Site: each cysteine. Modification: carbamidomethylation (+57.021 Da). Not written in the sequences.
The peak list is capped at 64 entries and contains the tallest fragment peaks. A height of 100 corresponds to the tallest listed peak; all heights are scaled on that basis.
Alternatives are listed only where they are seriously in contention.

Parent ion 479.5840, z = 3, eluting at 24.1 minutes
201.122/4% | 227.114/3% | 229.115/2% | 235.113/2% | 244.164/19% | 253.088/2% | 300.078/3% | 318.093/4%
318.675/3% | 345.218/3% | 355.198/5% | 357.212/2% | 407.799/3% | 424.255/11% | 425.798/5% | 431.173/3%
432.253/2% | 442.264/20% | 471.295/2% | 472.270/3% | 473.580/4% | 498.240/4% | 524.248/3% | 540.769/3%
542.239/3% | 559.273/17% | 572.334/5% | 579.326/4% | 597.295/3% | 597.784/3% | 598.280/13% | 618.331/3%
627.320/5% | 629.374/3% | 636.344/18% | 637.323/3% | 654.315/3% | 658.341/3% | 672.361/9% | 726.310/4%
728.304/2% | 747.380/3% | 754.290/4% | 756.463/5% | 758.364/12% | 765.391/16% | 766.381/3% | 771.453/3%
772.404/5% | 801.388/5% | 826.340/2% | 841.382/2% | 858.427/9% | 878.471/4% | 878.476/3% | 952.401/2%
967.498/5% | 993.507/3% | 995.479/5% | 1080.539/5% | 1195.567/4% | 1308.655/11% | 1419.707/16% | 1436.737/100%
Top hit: KLDSDLEGHPTPK (tentative); or KIDSDLEGHPTPK (tentative)
The I/L forms fit the peaks equally well.
Precursor neutral mass: 1435.730 Da
Peak identities for the leading candidate:
  244.16 y(2)
  318.09 int(DSD)
  318.68 y(6)++
  345.22 y(3)
  357.21 b(3)
  424.26 y(4)-H2O
  442.26 y(4)
  473.58 precursor-H2O+++
  498.24 b(9)++
  540.77 y(10)++
  542.24 b(5)-NH3
  559.27 b(5)
  579.33 y(5)
  597.30 b(11)++
  598.28 y(11)++
  618.33 y(6)-H2O
  636.34 y(6)
  672.36 b(6)
  747.38 y(7)-H2O
  765.39 y(7)
  801.39 b(7)
  841.38 b(8)-NH3
  858.43 b(8)
  878.47 y(8)
  993.51 y(9)
  995.48 b(9)
  1080.54 y(10)
  1195.57 y(11)
  1308.66 y(12)
  1436.74 precursor

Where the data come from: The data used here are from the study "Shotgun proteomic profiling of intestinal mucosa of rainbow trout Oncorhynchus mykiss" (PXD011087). The sample was obtained from Oncorhynchus mykiss. Recorded for this sample: material: posterior intestinal mucosa; treatment: Yersinia ruckeri biotype 2 (A7959-11) bath exposure; time: 3 days post exposure; extract: FASP tryptic digest. Digestion protease: trypsin. Instrument = TripleTOF 5600.